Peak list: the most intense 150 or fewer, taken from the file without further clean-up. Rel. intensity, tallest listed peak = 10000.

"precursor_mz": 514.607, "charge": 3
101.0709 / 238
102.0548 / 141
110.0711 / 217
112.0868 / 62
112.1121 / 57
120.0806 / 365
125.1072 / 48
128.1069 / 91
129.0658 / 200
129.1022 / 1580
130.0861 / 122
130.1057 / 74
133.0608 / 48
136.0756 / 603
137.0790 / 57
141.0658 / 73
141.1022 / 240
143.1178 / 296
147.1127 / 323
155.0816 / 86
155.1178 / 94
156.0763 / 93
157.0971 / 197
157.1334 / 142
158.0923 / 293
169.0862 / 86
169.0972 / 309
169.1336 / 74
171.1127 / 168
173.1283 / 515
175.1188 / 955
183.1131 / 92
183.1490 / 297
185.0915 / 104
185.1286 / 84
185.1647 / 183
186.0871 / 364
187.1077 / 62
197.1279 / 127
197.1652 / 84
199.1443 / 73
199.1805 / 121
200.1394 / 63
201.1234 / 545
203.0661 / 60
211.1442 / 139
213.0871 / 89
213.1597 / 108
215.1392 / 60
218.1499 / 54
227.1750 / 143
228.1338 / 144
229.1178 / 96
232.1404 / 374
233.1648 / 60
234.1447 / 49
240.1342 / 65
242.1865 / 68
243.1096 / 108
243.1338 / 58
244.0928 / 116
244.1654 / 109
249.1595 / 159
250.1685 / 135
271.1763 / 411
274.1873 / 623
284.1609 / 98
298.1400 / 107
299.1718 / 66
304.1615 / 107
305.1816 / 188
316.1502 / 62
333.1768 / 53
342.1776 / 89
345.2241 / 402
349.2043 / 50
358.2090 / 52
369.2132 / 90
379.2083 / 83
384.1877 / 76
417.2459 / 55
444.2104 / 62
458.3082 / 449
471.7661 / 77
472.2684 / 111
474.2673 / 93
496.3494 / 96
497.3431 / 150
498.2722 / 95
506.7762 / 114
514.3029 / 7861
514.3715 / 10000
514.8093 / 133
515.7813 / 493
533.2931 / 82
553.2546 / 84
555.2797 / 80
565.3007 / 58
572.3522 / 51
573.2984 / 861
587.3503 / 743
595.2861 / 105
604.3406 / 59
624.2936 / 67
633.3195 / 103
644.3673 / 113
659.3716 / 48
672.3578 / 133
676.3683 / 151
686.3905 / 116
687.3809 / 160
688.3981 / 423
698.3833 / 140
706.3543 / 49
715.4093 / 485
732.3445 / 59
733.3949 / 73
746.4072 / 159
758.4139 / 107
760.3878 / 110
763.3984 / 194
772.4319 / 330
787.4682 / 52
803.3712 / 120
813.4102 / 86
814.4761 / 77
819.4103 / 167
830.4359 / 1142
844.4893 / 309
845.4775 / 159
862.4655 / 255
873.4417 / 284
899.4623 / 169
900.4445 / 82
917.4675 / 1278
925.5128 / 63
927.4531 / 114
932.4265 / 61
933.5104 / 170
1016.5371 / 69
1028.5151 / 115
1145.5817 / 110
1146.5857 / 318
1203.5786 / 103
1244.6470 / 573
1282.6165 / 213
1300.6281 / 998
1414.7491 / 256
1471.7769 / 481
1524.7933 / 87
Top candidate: no confident match

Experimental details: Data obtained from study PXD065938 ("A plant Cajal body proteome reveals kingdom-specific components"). Taxon: Nicotiana benthamiana. Sample details: material: leaf nuclear fractions and isolated Cajal bodies; extract: fluorescence-activated sorted nuclei and particles, crosslink reversed; method: label-free, Orbitrap Exploris 480, top20 HCD; pooled peak list. Proteins were cut into peptides with trypsin. Where isotope peaks gave a fragment's charge, it was converted to its singly charged m/z.